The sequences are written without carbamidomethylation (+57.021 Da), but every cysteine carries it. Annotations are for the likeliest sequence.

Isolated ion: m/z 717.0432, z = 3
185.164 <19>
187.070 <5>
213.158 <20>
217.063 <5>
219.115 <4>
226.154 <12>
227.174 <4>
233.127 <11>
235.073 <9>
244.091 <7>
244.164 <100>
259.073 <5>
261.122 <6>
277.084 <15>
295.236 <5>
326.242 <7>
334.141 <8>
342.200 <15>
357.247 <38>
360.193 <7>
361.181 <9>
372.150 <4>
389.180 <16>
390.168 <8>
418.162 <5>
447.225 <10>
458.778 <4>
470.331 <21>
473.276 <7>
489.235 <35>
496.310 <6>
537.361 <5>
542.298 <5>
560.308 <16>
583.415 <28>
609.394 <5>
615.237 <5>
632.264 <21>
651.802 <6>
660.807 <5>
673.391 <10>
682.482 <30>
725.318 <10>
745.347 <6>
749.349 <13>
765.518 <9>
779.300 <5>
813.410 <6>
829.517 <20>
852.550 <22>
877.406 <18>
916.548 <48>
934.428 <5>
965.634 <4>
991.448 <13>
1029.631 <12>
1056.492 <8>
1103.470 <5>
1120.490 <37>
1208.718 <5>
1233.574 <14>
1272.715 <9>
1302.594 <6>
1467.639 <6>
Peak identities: 244.164 = y2; 357.247 = y3; 470.331 = y4; 583.415 = y5; 682.482 = y6; 829.517 = y7; 916.548 = y8; 458.778 = y8^2; 1029.631 = y9; 1272.715 = y12; 213.158 = b2; 342.200 = b3; 489.235 = b4; 749.349 = b6; 877.406 = b7; 934.428 = b8; 991.448 = b9; 1120.490 = b10; 1233.574 = b11; 1467.639 = b13; 226.154 = y2-18; 765.518 = y7-64; 852.550 = y8-64; 965.634 = y9-64; 1208.718 = y12-64; 813.410 = b7-64; 1056.492 = b10-64; 1103.470 = b10-17; 1302.594 = b12-18; 185.164 = a2; 187.070 = internal GE; 217.063 = internal SM[Oxidation]-18; 227.174 = internal IL; 233.127 = internal PY-28; 235.073 = internal SM[Oxidation]; 244.091 = internal GGE; 259.073 = internal EM[Oxidation]-18; 261.122 = internal PY; 277.084 = internal EM[Oxidation]; 326.242 = internal VIL; 334.141 = internal SM[Oxidation]V; 360.193 = internal M[Oxidation]VI; 372.150 = internal QGGE; 389.180 = internal PYQ; 390.168 = internal LEM[Oxidation]; 447.225 = internal LSM[Oxidation]V; 473.276 = internal M[Oxidation]VIL; 632.264 = internal PYQGGE
Candidate: VLEM[Oxidation]PYQGGELSM[Oxidation]VILLPK 99%
Precursor mass error: -6.2 ppm
Matched intensity: 87%
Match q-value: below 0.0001
Protein match: Leukocyte elastase inhibitor A (Serpinb1a, Q9D154)
Position in protein: 216-234
Species: Mus musculus
Precursor neutral mass: 2148.108 Da

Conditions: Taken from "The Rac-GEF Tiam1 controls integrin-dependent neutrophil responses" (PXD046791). The sample was sourced from Mus musculus. The sample: material: neutrophils; treatment: fMLP; bait GST-Rac1-G15A; extract: GST-Rac1-G15A pull-down, high-pH reversed-phase fractions. The peptides come from proteins digested with trypsin. The mass spectrometer used was Orbitrap Fusion Lumos, with HCD as the fragmentation method.